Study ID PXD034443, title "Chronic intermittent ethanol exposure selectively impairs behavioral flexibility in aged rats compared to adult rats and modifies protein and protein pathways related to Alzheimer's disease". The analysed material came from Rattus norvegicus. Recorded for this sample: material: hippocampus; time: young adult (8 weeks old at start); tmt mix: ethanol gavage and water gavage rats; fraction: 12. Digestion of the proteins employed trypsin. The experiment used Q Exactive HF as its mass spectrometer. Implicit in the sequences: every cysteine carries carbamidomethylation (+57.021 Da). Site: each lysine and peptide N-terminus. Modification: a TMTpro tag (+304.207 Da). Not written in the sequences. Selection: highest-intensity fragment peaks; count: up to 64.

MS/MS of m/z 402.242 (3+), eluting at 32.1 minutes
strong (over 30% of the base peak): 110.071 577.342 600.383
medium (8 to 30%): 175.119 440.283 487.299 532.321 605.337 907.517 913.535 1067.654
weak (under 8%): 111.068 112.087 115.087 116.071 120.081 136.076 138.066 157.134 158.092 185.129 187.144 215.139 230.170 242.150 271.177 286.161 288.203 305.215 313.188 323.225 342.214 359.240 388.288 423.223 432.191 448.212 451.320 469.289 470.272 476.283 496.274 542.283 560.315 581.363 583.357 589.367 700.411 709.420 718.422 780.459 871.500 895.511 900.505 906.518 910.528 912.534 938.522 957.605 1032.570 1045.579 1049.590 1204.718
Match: YHLQALR, 0.99
Modifications: only the fixed ones
Calculated mass: 1203.7049 Da
Share of listed intensity explained: 67%
Bonds covered: 5 of 6
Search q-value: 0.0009
Protein's organism: Rattus norvegicus
Order not shown by the fragments: Y1-H2
Identified fragments: y1 = 175.119 | y2 = 288.203 | y3 = 359.240 | y4 = 487.299 | y5 = 600.383 | b2 = 605.337 | b3 = 718.422 | y1-NH3 = 158.092 | y2-NH3 = 271.177 | y3-NH3 = 342.214 | y4-H2O = 469.289 | y4-NH3 = 470.272 | y5-NH3 = 583.357 | b3-H2O = 700.411 | a1 = 440.283 | a2 = 577.342 | precursor = 1204.718 | internal AL-CO = 157.134 | internal AL = 185.129 | internal LQ = 242.150 | internal LQA = 313.188 | imm H = 110.071 | imm R-NH3 = 112.087 | imm Y = 136.076 | cleaved tag = 305.215